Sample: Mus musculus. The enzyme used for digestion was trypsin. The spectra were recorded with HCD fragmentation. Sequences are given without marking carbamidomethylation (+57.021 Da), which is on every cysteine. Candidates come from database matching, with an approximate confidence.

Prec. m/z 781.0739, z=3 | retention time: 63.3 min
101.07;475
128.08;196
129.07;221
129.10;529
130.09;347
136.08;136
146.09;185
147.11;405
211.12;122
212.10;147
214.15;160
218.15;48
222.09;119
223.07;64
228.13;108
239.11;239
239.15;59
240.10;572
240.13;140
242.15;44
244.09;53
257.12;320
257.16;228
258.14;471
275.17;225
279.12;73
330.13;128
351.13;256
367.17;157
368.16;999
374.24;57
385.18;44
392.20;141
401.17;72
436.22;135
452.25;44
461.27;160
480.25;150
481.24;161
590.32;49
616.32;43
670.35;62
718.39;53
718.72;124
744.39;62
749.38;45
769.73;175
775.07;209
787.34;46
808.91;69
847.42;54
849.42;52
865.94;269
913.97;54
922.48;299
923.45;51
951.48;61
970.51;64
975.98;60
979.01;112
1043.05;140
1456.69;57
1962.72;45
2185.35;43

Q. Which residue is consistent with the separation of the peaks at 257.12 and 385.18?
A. Observed 128.06, residue mass 128.06, matched to glutamine (Q).

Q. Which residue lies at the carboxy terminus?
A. Lysine, i.e. K.

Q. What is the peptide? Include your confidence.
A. QQQLLNEENLRKQEESVQK
Confidence in the match: high

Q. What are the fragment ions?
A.
368.16 → b3-17
240.10 → b2-17
129.10 → y1-18
101.07 → a1
258.14 → y2-17
147.11 → y1
130.09 → y1-17
257.12 → b2
922.48 → y15^2
865.94 → y14^2
239.11 → b2-18
257.16 → y2-18
275.17 → y2
775.07 → precursor-18^3
481.24 → b4-17
461.27 → y4
214.15 → internal QL-28
367.17 → b3-18
480.25 → b4-18
1043.05 → y17^2
979.01 → y16^2
228.13 → internal LN
808.91 → y13^2
970.51 → y16-17^2
744.39 → y12^2
975.98 → b16-17^2
374.24 → y3
913.97 → y15-17^2
847.42 → y7
244.09 → internal NE
590.32 → y5
385.18 → b3
242.15 → internal QL

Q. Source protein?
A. ATPase family AAA domain-containing protein 3A (Atad3a, Q925I1), residues 146 to 164.

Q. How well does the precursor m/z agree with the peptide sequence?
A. theoretical_mz=781.0751; error=-1.5 ppm.

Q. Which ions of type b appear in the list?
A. b2 and b3.